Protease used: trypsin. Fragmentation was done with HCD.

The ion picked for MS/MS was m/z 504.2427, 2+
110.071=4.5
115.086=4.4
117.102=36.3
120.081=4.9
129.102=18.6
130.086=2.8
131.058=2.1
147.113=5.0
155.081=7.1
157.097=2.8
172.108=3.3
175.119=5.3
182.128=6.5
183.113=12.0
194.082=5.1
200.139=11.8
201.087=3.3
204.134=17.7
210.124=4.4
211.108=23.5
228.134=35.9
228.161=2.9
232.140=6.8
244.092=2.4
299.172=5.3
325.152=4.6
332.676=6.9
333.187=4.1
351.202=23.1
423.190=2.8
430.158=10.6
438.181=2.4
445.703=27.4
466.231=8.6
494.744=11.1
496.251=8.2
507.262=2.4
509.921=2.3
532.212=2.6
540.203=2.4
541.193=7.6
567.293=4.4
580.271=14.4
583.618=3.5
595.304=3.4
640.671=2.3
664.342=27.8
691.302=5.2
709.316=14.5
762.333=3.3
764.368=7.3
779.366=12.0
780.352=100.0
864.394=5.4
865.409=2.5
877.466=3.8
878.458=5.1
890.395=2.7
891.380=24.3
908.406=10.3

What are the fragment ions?
immonium F = 120.081; y1-H2O = 129.102; y1-NH3 = 130.086; y1 = 147.113; a2 = 200.139; internal-AE = 201.087; y2 = 204.134; b2-H2O = 210.124; b2-NH3 = 211.108; b2 = 228.134; internal-EN = 244.092; b3 = 299.172; y3 = 351.202; internal-AEND = 430.158; y8-H2O++ = 445.703; y4 = 466.231; y5 = 580.271; y6-H2O = 691.302; y6 = 709.316; y7-H2O = 762.333; y7 = 780.352; y8-H2O = 890.395; y8-NH3 = 891.380; y8 = 908.406

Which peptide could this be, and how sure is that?
VQAENDFGK
Estimated probability: 0.99